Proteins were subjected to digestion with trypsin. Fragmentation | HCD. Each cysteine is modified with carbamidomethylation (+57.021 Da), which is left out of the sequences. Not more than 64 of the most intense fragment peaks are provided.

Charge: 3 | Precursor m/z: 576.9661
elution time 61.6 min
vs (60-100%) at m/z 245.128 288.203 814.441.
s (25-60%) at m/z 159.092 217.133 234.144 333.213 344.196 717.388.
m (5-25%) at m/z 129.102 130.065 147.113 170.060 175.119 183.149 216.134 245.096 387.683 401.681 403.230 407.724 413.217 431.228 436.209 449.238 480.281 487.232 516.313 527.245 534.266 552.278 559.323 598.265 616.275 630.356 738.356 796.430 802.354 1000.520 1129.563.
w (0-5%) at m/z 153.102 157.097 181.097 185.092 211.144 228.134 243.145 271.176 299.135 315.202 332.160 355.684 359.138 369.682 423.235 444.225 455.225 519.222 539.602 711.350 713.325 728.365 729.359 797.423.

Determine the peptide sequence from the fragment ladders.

The precursor, m/z 576.9661 with charge state 3+, has neutral mass 1727.876 Da.

Stepping through the y ions from the C-terminus, beginning from water plus a proton (19.018):
y1 175.119: +156.101 = R
y2 288.203: +113.084 = L/I
y3 403.230: +115.027 = D
y4 516.313: +113.083 = L/I
y5 630.356: +114.043 = N
y6 717.388: +87.032 = S
y7 814.441: +97.053 = P
y8 1000.520: +186.079 = W
y9 1129.563: +129.043 = E
Remainder from the last y ion to MH+: 599.32 = a gap, left open

b series | from N-terminus | start H+ (1.007):
b2 211.144: +210.137 = a gap that may be L/I + P (this step gives no order)
b 729.359: +518.215 = a gap, left open

From b 211.144, y 1129.563 and the neutral mass: 389.18 = a gap, left open

Reading, N- to C-terminus: [210.137][389.18]EWPSNLDLR (unresolved stretches are given as masses). Any L could be I.

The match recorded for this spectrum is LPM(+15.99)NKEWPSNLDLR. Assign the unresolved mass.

LP accounts for the 210.137 gap (calc. 210.137).
M(+15.99)NK accounts for the 389.18 gap (calc. 389.173).
The whole peptide comes to 1727.866 Da, against 1727.876 measured.

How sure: very strong
Ions assigned: 157.10 internal-PS-CO, 159.09 Imm-W, 175.12 y1, 183.15 a2, 185.09 internal-PS, 211.14 b2, 228.13 internal-NL, 243.15 internal-NK, 245.10 internal-PM(+15.99), 271.18 y2-NH3, 288.20 y2, 299.14 internal-PSN, 359.14 internal-PM(+15.99)N, 403.23 y3, 407.72 y7(2+), 444.23 internal-KEW, 487.23 internal-PM(+15.99)NK, 516.31 y4, 519.22 internal-M(+15.99)NKE, 527.25 internal-PSNLD, 616.28 internal-PM(+15.99)NKE, 630.36 y5, 711.35 b6-H2O, 717.39 y6, 729.36 b6, 796.43 y7-H2O, 802.35 internal-PM(+15.99)NKEW, 814.44 y7, 1000.52 y8, 1129.56 y9